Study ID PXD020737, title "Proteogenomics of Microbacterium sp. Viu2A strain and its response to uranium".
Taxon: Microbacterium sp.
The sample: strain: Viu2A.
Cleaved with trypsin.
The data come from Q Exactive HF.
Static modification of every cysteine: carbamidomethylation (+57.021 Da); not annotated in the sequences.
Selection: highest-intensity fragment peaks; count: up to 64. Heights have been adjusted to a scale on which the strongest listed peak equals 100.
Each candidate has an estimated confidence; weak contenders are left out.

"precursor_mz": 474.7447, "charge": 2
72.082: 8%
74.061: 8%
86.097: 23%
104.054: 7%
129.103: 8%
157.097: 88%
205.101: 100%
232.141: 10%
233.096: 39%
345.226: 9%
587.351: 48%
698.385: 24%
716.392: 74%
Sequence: MTVELAER
Confidence: 60%
Neutral mass: 947.475 Da
Interpreted peaks:
* 716.392 = y6
* 233.096 = b2
* 698.385 = y6-H2O
* 205.101 = a2
* 72.082 = immonium V
* 74.061 = immonium T
* 86.097 = immonium L/I
* 104.054 = immonium M